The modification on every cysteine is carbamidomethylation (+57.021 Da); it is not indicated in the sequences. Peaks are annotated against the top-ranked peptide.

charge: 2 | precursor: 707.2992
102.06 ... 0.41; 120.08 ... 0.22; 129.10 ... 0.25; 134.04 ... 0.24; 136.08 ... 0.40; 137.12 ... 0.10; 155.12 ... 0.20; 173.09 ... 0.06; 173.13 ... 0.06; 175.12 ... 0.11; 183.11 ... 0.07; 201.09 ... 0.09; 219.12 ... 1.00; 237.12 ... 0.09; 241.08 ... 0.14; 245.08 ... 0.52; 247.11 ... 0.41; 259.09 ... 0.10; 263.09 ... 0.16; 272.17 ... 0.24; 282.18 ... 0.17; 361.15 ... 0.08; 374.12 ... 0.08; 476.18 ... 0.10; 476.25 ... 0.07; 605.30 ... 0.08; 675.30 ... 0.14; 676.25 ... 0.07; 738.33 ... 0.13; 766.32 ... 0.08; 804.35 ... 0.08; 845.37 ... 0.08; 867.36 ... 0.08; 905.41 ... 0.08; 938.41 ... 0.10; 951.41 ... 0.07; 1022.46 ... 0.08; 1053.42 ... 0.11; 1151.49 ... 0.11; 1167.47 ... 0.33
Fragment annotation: a2 (219.12) | y2-18 (245.08) | E immonium (102.06) | b2 (247.11) | y10 (1167.47) | y1 (134.04) | F immonium (120.08) | y2 (263.09) | p-64^2+ (675.30) | internal EE-18 (241.08) | y6 (738.33) | b10 (1151.49) | y9 (1053.42) | y8 (938.41) | b4 (476.18) | internal EE (259.09) | internal AE (201.09) | y7 (867.36) | b7 (804.35) | y3-18 (374.12) | b3 (361.15) | b9 (1022.46) | b6 (676.25) | b2-64 (183.11) | b8 (951.41) | internal AEKF (476.25) | internal AE-28 (173.09)
Possible identities:
1. M(ox)VNDAEKFAEED | 0.99
PTMs: oxidation on M1 | Elemental formula: C58H88N14O25S | Precursor mass error: +5.1 ppm | Cleavages seen: 10 of 11 | Protein: Endoplasmic reticulum chaperone BiP (HSPA5, P11021) | Position in protein: 541-552 | Organism: Homo sapiens | Measured neutral mass: 1412.584 Da | Residues whose order the peaks leave open: M1-V2

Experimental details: Species of origin: Homo sapiens. The method of fragmentation was HCD.